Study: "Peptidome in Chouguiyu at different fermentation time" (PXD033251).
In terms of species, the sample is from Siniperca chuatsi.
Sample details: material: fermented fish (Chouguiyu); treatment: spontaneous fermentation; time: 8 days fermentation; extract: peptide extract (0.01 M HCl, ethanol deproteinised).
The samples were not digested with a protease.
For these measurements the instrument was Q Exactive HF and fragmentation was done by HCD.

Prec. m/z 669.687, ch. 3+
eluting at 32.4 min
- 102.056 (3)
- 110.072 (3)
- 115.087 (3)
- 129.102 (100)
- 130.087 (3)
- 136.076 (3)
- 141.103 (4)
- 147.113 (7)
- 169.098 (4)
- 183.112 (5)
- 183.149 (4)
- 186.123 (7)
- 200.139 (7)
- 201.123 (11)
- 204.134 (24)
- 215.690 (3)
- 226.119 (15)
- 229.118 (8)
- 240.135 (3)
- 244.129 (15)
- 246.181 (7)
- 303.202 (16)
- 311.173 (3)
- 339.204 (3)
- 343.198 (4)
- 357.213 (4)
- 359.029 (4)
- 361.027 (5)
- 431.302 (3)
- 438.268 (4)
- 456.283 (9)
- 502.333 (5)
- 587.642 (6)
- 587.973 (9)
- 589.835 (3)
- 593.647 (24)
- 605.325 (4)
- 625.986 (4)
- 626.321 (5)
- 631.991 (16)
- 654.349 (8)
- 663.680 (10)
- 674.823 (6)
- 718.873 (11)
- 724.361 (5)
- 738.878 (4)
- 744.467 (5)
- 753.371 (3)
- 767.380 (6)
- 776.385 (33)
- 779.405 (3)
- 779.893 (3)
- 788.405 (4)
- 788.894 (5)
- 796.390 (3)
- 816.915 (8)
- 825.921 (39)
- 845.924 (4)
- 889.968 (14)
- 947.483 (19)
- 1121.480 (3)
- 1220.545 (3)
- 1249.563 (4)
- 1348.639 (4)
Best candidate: IDKVDEERYDLEAKVGK (prob. 99%)
Modified residues: none
Chemical formula: C87H143N23O31
Bonds covered: 13 of 16
Protein: Troponin I (B9VJM2)
Position in protein: 68-84
Order not shown by the fragments: R8-D10, L11-E12
What each peak is: y(1)-18 at 129.10 | y(14)(2+) at 825.92 | y(13)(2+) at 776.39 | y(2) at 204.13 | y(15)(3+) at 593.65 | y(16)(2+) at 947.48 | y(3) at 303.20 | y(16)(3+) at 631.99 | int(DK) at 244.13 | y(15)(2+) at 889.97 | a(2) at 201.12 | y(12)(2+) at 718.87 | p-18(3+) at 663.68 | b(4) at 456.28 | b(2) at 229.12 | y(14)-18(2+) at 816.92 | y(11)(2+) at 654.35 | y(1) at 147.11 | y(2)-18 at 186.12 | int(AK) at 200.14 | y(13)-18(2+) at 767.38 | y(5) at 502.33 | y(7) at 744.47 | b(3) at 357.21 | int(DKV) at 343.20 | b(4)-18 at 438.27 | y(1)-17 at 130.09 | imm(E) at 102.06 | imm(Y) at 136.08 | y(4) at 431.30 | y(10)(2+) at 589.84 | b(3)-18 at 339.20